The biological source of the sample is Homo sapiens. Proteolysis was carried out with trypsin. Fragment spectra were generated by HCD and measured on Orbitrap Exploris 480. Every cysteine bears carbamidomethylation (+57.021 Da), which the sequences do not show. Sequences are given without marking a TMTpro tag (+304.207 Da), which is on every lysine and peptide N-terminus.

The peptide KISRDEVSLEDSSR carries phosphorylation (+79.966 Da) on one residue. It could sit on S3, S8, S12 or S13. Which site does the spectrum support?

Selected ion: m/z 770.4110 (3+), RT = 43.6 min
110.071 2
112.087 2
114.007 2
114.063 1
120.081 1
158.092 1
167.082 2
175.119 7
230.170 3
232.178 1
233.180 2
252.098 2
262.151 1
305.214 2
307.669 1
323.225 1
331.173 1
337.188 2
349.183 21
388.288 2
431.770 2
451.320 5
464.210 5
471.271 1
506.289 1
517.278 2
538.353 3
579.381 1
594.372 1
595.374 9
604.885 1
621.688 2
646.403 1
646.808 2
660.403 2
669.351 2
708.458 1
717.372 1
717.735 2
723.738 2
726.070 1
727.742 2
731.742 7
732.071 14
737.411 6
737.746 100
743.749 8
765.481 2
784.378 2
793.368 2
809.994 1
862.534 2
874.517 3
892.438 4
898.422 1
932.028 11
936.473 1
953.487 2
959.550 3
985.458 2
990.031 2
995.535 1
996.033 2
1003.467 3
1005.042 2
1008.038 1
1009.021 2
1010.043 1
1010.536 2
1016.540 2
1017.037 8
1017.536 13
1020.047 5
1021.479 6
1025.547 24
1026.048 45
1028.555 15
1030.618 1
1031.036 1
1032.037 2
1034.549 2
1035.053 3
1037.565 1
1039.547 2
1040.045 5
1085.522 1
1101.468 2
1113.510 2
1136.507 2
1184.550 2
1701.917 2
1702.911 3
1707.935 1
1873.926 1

The modification resides on S3; written in full, KIS(ph)RDEVSLEDSSR. The ion evidence from y8 at 892.438, y9 at 1021.479 and y10 at 1136.507 matches a modified S3 and not a modification on S8. A fit to y3 at 349.183, y4 at 464.210 and y9 at 1021.479 is obtained with S3 and not with S12. S3 fits y3 at 349.183, y4 at 464.210 and y9 at 1021.479; the alternative, S13, fails to.

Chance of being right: 90%
Fragment annotation: y1 175.119, y2 262.151, y3 349.183, y4 464.210, y7 793.368, y8 892.438, y9 1021.479, y10 1136.507, y11^2+ 646.808, y1-NH3 158.092, y3-H2O 331.173, y9-H2O 1003.467, b6-H3PO4^2+ 660.403, b9-H3PO4^2+ 809.994, b10-H3PO4^2+ 874.517, b11-H3PO4^2+ 932.028, precursor-H3PO4^3+ 737.746, immonium R-NH3 112.087, tag ion 305.214